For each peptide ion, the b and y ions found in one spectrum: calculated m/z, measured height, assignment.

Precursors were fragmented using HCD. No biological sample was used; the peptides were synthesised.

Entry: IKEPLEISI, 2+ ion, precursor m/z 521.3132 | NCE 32
132.102:52 y1
219.134:100 y2
242.186:11 b2
332.218:4 y3
355.708:3 b6++
371.229:15 b3
412.250:2 b7++
455.766:5 b8++
468.282:4 b4
581.366:7 b5
671.397:6 y6
710.408:48 b6
800.440:6 y7
823.492:30 b7
910.524:14 b8
928.535:11 y8

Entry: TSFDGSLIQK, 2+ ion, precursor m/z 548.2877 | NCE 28
147.113:9 y1
189.087:48 b2
275.171:15 y2
336.155:2 b3
388.255:10 y3
451.182:5 b4
454.248:16 y8++
497.764:3 y9++
501.340:5 y4
588.372:7 y5
645.393:55 y6
708.320:2 b7
760.420:87 y7
907.488:100 y8
994.520:17 y9

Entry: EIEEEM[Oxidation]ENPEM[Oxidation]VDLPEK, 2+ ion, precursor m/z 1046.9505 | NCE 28
147.113:5 y1
243.134:6 b2
276.155:3 y2
372.177:6 b3
373.208:100 y3
486.292:23 y4
501.219:5 b4
601.319:26 y5
630.262:8 b5
700.388:18 y6
732.323:3 y12++
777.297:6 b6
796.845:2 y13++
847.423:9 y7
861.366:2 y14++
906.340:9 b7
925.887:5 y15++
976.466:3 y8
1020.383:16 b8
1073.518:74 y9
1187.561:26 y10
1246.478:3 b10
1316.604:13 y11
1463.639:10 y12
1592.682:4 y13
1720.693:2 b14
1721.724:3 y14

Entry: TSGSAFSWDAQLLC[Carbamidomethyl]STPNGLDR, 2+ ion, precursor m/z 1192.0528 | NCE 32
175.119:25 y1
189.087:3 b2
290.146:7 y2
404.178:11 b5
460.251:8 y4
551.246:10 b6
638.278:6 b7
671.347:86 y6
772.395:25 y7
824.357:3 b8
859.427:45 y8
939.384:4 b9
1019.457:100 y9
1132.542:79 y10
1138.480:6 b11
1245.626:69 y11
1251.564:4 b12
1373.684:37 y12
1444.721:51 y13
1559.748:61 y14
1745.828:37 y15
1832.860:38 y16
1979.928:10 y17

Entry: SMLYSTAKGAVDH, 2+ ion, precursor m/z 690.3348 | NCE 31
156.077:100 y1
219.080:87 b2
271.104:30 y2
332.164:52 b3
370.172:5 y3
441.209:5 y4
443.225:9 y9++
495.227:7 b4
498.231:32 y5
524.757:28 y10++
581.299:40 y11++
626.326:24 y6
646.819:5 y12++
697.363:17 y7
798.410:22 y8
885.442:66 y9
939.460:5 b9
1010.498:4 b10
1048.506:46 y10
1109.566:5 b11
1161.590:16 y11
1224.593:11 b12

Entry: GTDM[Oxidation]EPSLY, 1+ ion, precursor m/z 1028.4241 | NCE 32
159.076:1 b2
182.081:10 y1
274.103:19 b3
295.165:42 y2
382.197:11 y3
421.139:17 b4
479.250:100 y4
550.181:17 b5
608.293:3 y5
647.234:4 b6
734.266:4 b7
847.350:5 b8

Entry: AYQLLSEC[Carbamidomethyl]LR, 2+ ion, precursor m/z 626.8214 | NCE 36
175.119:23 y1
235.108:31 b2
288.203:6 y2
363.166:42 b3
448.234:21 y3
476.250:6 b4
577.276:20 y4
664.308:100 y5
777.392:97 y6
890.476:75 y7
1018.535:27 y8

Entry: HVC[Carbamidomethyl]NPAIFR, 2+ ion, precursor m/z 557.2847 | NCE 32
175.119:10 y1
237.135:48 b2
304.634:1 b5++
322.187:4 y2
397.165:2 b3
435.271:2 y3
506.309:1 y4
511.208:5 b4
603.361:20 y5
679.298:2 b6
717.404:14 y6
792.382:2 b7
877.435:100 y7
976.503:35 y8

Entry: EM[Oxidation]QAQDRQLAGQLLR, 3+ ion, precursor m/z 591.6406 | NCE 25
175.119:5 y1
265.176:2 y4++
277.085:13 b2
288.203:4 y2
293.687:2 y5++
329.206:5 y6++
385.748:2 y7++
401.287:8 y3
405.144:3 b3
476.181:3 b4
502.217:5 b8++
527.828:17 y9++
529.346:7 y4
558.759:6 b9++
585.341:58 y10++
586.367:75 y5
594.277:4 b10++
649.370:75 y11++
657.404:83 y6
684.889:81 y12++
748.918:100 y13++
770.488:14 y7
822.436:2 y14++
898.547:3 y8

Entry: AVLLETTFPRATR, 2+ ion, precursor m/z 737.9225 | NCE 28
171.113:43 b2
175.119:68 y1
276.167:9 y2
284.197:82 b3
347.204:21 y3
374.217:4 y6++
397.281:22 b4
424.741:5 y7++
475.264:100 y8++
526.324:19 b5
539.786:14 y9++
596.328:26 y10++
600.358:31 y5
627.371:5 b6
652.870:82 y11++
702.404:13 y12++
747.426:19 y6
848.474:13 y7
875.487:7 b8
949.521:30 y8
1078.564:25 y9
1128.641:9 b10
1191.648:12 y10
1300.726:45 b12

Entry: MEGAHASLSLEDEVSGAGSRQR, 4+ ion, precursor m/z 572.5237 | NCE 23
261.090:14 b2
366.199:9 y7++
409.715:32 y8++
442.700:9 b9++
459.249:27 y9++
468.567:14 y13+++
497.578:5 y14+++
499.242:9 b10++
523.771:23 y10++
563.763:32 b11++
581.284:100 y11++
621.277:9 b12++
645.805:82 y12++
676.335:59 y20+++
685.798:5 b13++
702.347:18 y13++
719.349:45 y21+++
745.863:18 y14++
797.361:9 b8
802.405:5 y15++
884.393:36 b9
997.477:9 b10

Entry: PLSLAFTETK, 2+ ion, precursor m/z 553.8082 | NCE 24
147.113:2 y1
211.144:40 b2
248.160:12 y2
298.176:12 b3
411.260:5 b4
478.251:4 y4
482.297:5 b5
625.319:13 y5
629.366:2 b6
696.356:22 y6
809.440:12 y7
859.456:4 b8
896.472:100 y8
1009.556:20 y9

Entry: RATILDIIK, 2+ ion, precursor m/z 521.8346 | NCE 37
147.113:21 y1
260.197:10 y2
278.184:1 b5++
373.281:3 y3
442.277:6 b4
555.361:4 b5
670.388:100 b6
783.472:29 b7
896.556:6 b8

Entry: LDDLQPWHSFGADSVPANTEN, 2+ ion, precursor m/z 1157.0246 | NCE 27
262.103:2 y2
344.145:6 b3
363.151:3 y3
457.229:3 b4
477.194:5 y4
585.288:4 b5
645.284:100 y6
744.352:3 y7
785.352:1 b14++
1005.479:5 b8
1017.448:1 y10
1026.477:2 b19++
1092.511:4 b9
1239.579:3 b10
1296.601:2 b11
1367.638:4 b12
1482.665:5 b13
1569.697:6 b14
1668.765:32 b15
1728.761:3 y16
1836.855:2 b17